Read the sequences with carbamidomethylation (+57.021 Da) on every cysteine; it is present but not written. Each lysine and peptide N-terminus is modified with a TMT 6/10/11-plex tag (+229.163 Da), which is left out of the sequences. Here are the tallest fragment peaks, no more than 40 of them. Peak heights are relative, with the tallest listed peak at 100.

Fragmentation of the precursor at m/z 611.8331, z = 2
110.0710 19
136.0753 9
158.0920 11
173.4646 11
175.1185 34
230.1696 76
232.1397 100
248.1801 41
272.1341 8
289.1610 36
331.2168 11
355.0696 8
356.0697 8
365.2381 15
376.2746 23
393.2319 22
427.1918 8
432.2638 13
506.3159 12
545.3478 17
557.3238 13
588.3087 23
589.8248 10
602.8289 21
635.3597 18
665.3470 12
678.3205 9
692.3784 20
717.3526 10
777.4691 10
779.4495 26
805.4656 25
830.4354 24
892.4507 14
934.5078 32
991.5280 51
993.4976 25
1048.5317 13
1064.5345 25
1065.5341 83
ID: TTIFSPDGR [strong, 95%]
Modifications: only the fixed ones; Formula: C51[13C]4H88N13[15N]O17; Precursor error: -3.3 ppm; Cleavages seen: 6 of 8; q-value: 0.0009; Protein match: Proteasome subunit alpha type (CTHT_0064110, G0SEK9); Protein positions: 9-17; Observed mass: 1221.652 Da
Peak labels:
175.1185 y1
232.1397 y2
678.3205 y6
892.4507 y8
331.2168 b1
432.2638 b2
545.3478 b3
779.4495 b5
991.5280 b7
158.0920 y1-NH3
427.1918 y4-NH3
602.8289 p-H2O^2
230.1696 whole tag
Probably mixed in: YIEGLENR, charge 2, m/z 611.84; its peaks: y2 289.1610, b2 506.3159, y5 588.3087, b3 635.3597, b4 692.3784, y6 717.3526, b5 805.4656, y7 830.4354, b6 934.5078

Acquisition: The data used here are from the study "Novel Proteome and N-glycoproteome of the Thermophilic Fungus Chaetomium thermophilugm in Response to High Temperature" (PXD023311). Organism: Thermochaetoides thermophila. Recorded for this sample: strain: CGMCC 3.17990; material: mycelium; medium: CCM medium; time: 3 days growth; temperature: 30, 50 and 55 °C mixed in one TMT set; fraction: 11. For digestion, trypsin was used. The peptide ions were fragmented by HCD; the mass spectrometer was Q Exactive Plus.